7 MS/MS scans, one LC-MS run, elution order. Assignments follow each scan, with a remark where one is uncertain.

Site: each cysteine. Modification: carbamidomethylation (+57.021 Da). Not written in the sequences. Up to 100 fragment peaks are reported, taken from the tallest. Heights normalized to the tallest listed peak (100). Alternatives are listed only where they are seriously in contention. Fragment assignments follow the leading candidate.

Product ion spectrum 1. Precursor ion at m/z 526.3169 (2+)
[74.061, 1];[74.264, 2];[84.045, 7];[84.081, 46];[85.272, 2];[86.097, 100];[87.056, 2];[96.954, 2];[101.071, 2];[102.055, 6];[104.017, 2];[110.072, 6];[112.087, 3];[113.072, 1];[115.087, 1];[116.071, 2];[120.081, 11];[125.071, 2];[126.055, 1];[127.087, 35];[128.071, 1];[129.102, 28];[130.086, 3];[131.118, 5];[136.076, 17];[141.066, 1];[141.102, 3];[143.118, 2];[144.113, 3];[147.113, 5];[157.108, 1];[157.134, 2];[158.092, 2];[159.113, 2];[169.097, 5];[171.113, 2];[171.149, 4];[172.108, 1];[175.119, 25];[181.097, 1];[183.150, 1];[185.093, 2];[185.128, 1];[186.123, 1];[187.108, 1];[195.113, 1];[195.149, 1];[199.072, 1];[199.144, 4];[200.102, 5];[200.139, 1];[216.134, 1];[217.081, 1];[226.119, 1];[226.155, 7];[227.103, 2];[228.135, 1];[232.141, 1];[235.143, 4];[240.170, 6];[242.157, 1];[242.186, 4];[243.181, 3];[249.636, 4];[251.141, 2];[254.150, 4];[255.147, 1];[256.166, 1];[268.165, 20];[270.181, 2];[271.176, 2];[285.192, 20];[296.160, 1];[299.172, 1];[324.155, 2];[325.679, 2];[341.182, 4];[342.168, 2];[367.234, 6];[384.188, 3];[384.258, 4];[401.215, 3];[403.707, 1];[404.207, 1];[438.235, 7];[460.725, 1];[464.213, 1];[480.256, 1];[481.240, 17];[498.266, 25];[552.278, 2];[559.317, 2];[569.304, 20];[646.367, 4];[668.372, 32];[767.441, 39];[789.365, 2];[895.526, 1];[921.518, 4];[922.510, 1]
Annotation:
ion	m/z
y1	175.119
y3	401.215
y4	498.266
y4(2+)	249.636
y5	569.304
y6	668.372
y7	767.441
b2	285.192
b3	384.258
y1-H2O	157.108
y1-NH3	158.092
y3-NH3	384.188
y4-H2O	480.256
y4-NH3	481.240
y5-NH3	552.278
y8-NH3	921.518
b2-NH3	268.165
b3-NH3	367.234
int. AP-CO	141.102
int. VA-CO	143.118
int. AP	169.097
int. VA	171.113
int. VV-CO	171.149
int. PP	195.113
int. VV	199.144
int. PE	227.103
int. K(carb)V-CO	243.181
int. VVA	270.181
int. K(carb)V	271.176
int. PPE	324.155
Imm-E-H2O	84.045
Imm-L/I	86.097
Imm-E	102.055
Imm-R-NH3	112.087
Top candidate: IK(carb)VVAPPER [0.85]; (carb)-IKVVAPPER [0.05]
Positional isomers that this scan does not fully resolve.
Theoretical neutral mass: 1050.6186 Da; Matched intensity: 58%

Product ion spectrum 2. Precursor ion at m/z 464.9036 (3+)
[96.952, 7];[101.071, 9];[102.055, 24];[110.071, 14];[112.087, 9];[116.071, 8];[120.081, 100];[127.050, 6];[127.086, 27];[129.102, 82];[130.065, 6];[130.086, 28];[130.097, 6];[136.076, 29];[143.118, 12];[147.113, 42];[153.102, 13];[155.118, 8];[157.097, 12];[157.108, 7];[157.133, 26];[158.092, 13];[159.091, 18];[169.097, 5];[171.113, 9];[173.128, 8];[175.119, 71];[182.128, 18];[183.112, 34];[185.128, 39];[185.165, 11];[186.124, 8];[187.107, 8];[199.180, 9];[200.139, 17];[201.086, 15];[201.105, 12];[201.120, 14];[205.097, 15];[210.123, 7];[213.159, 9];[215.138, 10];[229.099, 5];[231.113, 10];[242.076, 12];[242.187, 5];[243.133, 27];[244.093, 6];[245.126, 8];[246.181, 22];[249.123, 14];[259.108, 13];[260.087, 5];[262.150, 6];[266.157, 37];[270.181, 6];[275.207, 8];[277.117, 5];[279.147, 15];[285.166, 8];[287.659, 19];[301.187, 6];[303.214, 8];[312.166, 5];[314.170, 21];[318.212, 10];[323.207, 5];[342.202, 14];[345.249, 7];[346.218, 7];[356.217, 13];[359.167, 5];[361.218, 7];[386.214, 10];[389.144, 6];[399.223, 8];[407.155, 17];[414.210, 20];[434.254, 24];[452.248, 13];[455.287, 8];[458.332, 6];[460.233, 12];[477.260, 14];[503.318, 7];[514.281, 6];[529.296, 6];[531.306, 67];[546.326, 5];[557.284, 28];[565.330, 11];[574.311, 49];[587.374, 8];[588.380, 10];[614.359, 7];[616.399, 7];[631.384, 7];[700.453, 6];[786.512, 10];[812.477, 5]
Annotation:
ion	m/z
y1	175.119
y2	346.218
y3	477.260
y4	574.311
y4(2+)	287.659
b2	185.128
b3	314.170
y1-H2O	157.108
y1-NH3	158.092
y3-NH3	460.233
y4-NH3	557.284
y4-NH3(2+)	279.147
a2	157.133
int. GSD-H2O	242.076
int. GSD	260.087
int. FGSD	407.155
Imm-E	102.055
Imm-R-NH3	112.087
Imm-F	120.081
Top candidate: IAEFGSDVPMK(carb)R [0.90]
Theoretical neutral mass: 1391.6867 Da; Matched intensity: 32%

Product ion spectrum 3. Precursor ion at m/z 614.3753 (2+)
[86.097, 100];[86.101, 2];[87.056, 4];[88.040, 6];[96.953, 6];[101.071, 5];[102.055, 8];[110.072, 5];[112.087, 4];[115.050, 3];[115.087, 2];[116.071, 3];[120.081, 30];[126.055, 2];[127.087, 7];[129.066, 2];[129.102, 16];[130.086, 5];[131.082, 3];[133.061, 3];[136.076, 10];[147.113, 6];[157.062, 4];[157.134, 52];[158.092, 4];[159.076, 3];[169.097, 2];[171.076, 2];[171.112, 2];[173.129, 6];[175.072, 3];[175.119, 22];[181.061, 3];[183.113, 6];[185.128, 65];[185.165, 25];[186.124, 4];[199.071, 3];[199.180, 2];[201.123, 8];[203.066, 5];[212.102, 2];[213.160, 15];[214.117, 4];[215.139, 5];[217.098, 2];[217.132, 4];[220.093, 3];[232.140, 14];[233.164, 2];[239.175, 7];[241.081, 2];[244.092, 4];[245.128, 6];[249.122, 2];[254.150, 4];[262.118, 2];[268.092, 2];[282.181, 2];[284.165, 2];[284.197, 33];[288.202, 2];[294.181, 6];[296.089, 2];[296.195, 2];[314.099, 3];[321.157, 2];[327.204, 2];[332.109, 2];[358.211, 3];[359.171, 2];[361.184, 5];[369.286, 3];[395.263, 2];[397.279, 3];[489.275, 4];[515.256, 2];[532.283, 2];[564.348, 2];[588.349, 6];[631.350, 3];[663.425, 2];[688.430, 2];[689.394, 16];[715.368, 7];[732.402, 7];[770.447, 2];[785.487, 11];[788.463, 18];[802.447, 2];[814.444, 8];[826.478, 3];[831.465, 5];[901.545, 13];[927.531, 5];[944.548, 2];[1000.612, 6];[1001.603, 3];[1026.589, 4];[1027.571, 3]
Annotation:
ion	m/z
y1	175.119
y2	232.140
y3	361.184
y4	532.283
y5	631.350
y6	732.402
y7	831.465
y8	944.548
b2	185.128
b3	284.197
b4	397.279
y1-NH3	158.092
y4-NH3	515.256
y6-NH3	715.368
y7-NH3	814.444
y8-NH3	927.531
y9-NH3	1026.589
a2	157.134
a4	369.286
int. VT-CO	173.129
int. VT-H2O	183.113
int. IV-CO	185.165
int. VT	201.123
int. IV	213.160
Imm-L/I	86.097
Imm-E	102.055
Imm-R-NH3	112.087
Top candidate: AIVIVTVK(carb)EGR [0.85]
Theoretical neutral mass: 1226.7347 Da; Matched intensity: 56%

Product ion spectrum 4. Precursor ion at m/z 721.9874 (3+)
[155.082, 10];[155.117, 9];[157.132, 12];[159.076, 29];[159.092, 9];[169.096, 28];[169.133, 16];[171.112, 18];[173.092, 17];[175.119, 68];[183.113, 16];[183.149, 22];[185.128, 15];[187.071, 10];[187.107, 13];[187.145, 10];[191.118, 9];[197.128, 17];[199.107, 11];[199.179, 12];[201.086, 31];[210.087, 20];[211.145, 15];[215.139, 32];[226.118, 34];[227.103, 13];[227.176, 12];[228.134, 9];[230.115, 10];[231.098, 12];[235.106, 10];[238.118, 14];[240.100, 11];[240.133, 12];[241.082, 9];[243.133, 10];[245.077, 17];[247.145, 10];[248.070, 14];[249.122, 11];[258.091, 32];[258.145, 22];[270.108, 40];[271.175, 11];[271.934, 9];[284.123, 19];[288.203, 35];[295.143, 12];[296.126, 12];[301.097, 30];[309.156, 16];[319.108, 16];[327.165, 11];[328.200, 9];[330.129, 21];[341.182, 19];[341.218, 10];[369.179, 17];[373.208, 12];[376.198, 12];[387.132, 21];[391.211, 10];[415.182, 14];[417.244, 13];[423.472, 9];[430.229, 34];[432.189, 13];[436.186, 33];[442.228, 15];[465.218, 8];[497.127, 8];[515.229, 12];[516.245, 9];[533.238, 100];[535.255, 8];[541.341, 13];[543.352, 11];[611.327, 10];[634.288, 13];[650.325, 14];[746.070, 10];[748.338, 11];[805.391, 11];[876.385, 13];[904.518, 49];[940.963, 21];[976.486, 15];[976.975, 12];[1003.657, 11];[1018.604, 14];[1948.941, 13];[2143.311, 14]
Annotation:
ion	m/z
y3	436.186
y4	533.238
y5	634.288
y6	748.338
y7	876.385
b2	159.076
b3	319.108
b4	432.189
y2-H2O	258.145
y3-NH3(2+)	210.087
y4-H2O	515.229
b3-H2O	301.097
Top candidate: ASCLADEVAEEIQNTPCEK [0.90]
Theoretical neutral mass: 2162.9460 Da; Matched intensity: 20%

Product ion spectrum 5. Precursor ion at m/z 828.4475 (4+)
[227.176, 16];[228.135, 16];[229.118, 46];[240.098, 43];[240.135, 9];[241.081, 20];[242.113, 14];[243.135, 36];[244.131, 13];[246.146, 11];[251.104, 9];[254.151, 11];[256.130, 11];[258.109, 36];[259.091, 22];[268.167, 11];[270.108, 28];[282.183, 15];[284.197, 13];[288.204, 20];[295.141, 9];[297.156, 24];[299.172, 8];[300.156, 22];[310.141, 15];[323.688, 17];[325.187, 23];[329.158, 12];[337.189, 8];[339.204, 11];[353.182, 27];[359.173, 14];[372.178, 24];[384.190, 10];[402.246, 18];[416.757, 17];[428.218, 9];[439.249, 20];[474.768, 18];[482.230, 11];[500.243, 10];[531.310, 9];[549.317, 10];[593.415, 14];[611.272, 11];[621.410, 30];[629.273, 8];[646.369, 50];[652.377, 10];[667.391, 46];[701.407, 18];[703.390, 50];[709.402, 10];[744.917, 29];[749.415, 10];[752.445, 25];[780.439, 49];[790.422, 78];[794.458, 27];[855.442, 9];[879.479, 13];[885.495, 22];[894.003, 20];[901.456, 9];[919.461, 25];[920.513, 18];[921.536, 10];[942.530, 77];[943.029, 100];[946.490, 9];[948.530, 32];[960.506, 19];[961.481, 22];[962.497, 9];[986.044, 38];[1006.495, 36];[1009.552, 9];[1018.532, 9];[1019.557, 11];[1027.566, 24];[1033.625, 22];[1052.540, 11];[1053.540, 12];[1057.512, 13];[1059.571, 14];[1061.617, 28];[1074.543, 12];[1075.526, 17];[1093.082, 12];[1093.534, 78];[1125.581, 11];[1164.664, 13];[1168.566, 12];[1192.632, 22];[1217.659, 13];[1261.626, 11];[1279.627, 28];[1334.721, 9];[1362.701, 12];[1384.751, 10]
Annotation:
ion	m/z
y5	667.391
y7	879.479
y12(2+)	701.407
y13(2+)	744.917
y14(2+)	794.458
y16(2+)	894.003
y17(2+)	942.530
y18(2+)	986.044
y19(2+)	1059.571
b3	329.158
b6	652.377
b7	709.402
b8	780.439
b9(2+)	439.249
b10	948.530
b10(2+)	474.768
b11	1061.617
b11(2+)	531.310
y16-NH3(2+)	885.495
y19-CH4SO(2+)	1027.566
a8	752.445
a11	1033.625
int. APA	240.135
int. SPG	242.113
int. PLG	268.167
int. PAL	282.183
int. PQA	297.156
int. QAV	299.172
int. PLGA	339.204
int. SPQA	384.190
y17(2+) M+1	943.029
Top candidate: GDRLPLGAPALMM(ox)SPQAVSPGLVRPDLLHER selected as M+1 [0.80]; GDRLPLGAPALM(ox)MSPQAVSPGLVRPDLLHER selected as M+1 [0.20]
Positional isomers that this scan does not fully resolve.

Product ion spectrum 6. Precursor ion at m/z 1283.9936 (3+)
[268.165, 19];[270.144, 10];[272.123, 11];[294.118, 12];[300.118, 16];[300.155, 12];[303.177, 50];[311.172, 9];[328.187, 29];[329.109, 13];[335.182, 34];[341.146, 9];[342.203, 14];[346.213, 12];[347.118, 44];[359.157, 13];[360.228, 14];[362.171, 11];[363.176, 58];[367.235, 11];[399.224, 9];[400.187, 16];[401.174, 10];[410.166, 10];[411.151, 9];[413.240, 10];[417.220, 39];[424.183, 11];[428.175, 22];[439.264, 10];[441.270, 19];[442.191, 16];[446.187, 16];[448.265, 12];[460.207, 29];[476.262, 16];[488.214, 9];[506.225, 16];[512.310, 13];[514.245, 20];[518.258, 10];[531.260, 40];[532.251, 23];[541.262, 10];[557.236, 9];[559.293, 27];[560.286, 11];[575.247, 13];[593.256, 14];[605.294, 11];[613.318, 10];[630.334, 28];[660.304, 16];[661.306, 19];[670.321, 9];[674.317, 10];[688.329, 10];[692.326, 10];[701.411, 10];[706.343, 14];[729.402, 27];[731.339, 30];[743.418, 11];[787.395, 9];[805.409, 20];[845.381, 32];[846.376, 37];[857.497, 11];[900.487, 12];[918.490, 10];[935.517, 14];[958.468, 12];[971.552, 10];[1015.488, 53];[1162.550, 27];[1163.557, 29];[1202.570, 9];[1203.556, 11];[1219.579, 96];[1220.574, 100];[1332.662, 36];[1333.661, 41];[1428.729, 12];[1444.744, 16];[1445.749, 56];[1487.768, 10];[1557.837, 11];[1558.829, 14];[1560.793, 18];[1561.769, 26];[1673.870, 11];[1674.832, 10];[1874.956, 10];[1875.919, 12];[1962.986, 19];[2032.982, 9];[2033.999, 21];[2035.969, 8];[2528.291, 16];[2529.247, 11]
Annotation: nothing assigned
Top candidate: no peptide assigned

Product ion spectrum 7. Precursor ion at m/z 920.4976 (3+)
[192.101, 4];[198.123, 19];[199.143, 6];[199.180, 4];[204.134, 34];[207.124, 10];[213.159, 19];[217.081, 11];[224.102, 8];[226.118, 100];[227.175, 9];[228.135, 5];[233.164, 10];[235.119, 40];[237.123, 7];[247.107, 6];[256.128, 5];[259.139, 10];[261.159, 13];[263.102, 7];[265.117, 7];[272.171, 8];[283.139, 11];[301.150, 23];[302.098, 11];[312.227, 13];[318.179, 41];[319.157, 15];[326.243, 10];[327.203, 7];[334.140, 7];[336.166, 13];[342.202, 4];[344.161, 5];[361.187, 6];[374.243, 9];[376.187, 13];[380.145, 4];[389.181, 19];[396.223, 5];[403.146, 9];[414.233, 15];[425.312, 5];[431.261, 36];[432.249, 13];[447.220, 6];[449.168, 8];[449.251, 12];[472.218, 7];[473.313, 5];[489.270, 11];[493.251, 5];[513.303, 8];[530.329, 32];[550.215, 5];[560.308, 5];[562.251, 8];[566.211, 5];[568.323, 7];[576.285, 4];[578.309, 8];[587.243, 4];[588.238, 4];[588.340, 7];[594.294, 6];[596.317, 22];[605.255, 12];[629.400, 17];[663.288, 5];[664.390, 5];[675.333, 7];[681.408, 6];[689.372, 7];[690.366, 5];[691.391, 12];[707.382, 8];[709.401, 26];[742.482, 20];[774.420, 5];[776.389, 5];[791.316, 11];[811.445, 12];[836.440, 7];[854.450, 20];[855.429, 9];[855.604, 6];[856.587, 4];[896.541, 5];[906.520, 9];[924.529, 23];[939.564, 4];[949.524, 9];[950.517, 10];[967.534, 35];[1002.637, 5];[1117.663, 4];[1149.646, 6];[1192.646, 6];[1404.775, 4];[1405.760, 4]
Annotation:
ion	m/z
y2	204.134
y3	318.179
y4	431.261
y5	530.329
y6	629.400
y7	742.482
y9	1002.637
y10	1117.663
y13	1404.775
b2	259.139
b4	493.251
b5	594.294
b6	707.382
b7	854.450
b8	967.534
b10	1192.646
y3-NH3	301.150
y4-NH3	414.233
y5-NH3	513.303
b5-H2O	576.285
b6-H2O	689.372
b7-H2O	836.440
b8-H2O	949.524
b8-NH3	950.517
int. DAD	302.098
int. LVV	312.227
int. ILV	326.243
int. VLN	327.203
int. ADF	334.140
int. PHT	336.166
int. LFL	374.243
int. DFI	376.187
int. YTD	380.145
int. PQY	389.181
int. TDAD	403.146
int. ILVV	425.312
int. ADFI	447.220
int. DADF	449.168
int. PHTL	449.251
int. FILV	473.313
int. DFIL	489.270
int. PHTLF	596.317
int. PQYTD	605.255
int. PHTLFL	709.401
Top candidate: SK(carb)PHTLFLPQYTDADFILVVLNGK [0.90]
Theoretical neutral mass: 2758.4694 Da; Matched intensity: 51%

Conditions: The peptides result from digestion with trypsin. Method used for fragmentation: HCD.